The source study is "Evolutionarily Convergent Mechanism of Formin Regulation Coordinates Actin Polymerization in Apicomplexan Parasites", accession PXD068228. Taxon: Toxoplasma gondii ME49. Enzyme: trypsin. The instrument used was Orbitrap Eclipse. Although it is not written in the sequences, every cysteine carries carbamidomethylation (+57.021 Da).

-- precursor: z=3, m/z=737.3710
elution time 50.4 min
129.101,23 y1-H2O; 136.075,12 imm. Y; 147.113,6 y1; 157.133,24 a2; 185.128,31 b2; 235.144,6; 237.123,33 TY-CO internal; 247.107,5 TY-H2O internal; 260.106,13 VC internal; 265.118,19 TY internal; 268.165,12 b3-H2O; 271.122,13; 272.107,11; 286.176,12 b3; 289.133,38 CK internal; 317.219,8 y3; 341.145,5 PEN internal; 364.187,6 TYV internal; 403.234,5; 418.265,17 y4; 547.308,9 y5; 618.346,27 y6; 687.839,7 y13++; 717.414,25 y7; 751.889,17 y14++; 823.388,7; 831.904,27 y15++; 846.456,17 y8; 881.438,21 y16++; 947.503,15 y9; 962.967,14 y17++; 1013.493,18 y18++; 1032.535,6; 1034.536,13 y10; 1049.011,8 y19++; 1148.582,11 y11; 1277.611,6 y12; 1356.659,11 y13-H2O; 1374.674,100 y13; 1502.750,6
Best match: LATYVCKPENSTEVAETGLK
Chance of being right: 99%
Other possibilities: none close
Mods: only the fixed ones | Formula: C95H156N24O34S | Precursor error: -1.1 ppm | Intensity explained: 92% | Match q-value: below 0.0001 | Organism: Toxoplasma gondii | Order not shown by the fragments: G18-L19